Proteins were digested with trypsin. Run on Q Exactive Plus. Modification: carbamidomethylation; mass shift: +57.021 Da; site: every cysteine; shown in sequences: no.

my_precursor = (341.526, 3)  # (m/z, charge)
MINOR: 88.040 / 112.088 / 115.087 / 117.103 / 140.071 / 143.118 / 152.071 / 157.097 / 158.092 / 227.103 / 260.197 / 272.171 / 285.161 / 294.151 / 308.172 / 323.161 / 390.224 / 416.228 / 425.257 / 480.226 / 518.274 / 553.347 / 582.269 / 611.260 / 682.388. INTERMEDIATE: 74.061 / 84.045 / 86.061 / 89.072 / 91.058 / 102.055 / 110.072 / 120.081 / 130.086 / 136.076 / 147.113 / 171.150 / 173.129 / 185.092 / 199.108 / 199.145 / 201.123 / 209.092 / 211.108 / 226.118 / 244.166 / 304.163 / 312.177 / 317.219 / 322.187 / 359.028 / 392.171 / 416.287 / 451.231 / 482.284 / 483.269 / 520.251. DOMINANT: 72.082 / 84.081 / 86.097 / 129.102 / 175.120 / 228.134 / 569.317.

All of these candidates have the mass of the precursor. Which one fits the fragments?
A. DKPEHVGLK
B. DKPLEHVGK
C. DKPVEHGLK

The answer is A. How many b and y ions match? 8 for A, 5 for B and 6 for C.

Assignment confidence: 0.99
Fragment ions: 72.08: immonium V, 74.06: y1^2, 84.05: immonium E-18, 84.08: immonium K-17, 86.10: immonium L/I, 88.04: a1, 102.06: immonium E, 110.07: immonium H, 129.10: y1-18, 130.09: y1-17, 147.11: y1, 226.12: b2-18, 227.10: b2-17, 228.13: y6^3, 260.20: y2, 317.22: y3, 390.22: y7^2, 416.29: y4, 520.25: int PEHVG, 553.35: y5, 682.39: y6